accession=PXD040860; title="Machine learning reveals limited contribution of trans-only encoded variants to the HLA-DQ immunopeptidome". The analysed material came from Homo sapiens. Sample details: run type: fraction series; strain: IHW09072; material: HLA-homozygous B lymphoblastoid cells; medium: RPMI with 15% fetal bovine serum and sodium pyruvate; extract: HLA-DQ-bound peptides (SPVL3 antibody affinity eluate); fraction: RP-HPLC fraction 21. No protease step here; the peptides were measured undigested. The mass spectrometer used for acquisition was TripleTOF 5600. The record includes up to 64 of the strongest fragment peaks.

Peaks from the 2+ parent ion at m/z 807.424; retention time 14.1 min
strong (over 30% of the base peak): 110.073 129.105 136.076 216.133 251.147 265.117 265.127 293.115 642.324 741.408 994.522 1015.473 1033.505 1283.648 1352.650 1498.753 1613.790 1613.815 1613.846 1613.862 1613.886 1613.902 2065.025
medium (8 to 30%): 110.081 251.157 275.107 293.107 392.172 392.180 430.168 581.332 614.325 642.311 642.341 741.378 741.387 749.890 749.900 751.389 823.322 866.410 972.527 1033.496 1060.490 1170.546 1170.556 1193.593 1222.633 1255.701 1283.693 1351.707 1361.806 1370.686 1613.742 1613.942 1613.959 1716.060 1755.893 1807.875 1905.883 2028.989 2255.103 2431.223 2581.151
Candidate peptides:
  EYVLHVYEHLSKP, probability 0.99
Mods: none | Elemental formula: C76H112N18O21 | Intensity explained: 34% | Source protein: SLAM family member 7 (SLAMF7, Q9NQ25) | Protein positions: 119-131 | Taxon: Homo sapiens | Measured neutral mass: 1612.833 Da | Order not shown by the fragments: E1-Y2, L4-H5, Y7-E8
Marked peaks: 293.115 (b2), 1498.753 (b12), 110.073 (Imm-H), 265.117 (a2), 642.324 (b5), 136.076 (Imm-Y), 1352.650 (b11-H2O), 1283.648 (b10), 1015.473 (b8-H2O), 741.378 (b12-NH3²⁺), 275.107 (b2-H2O), 1370.686 (b11), 614.325 (a5), 392.180 (b3), 1033.496 (b8), 749.890 (b12²⁺), 741.387 (b6), 581.332 (y5), 972.527 (y8), 1170.556 (b9), 430.168 (int. YEH)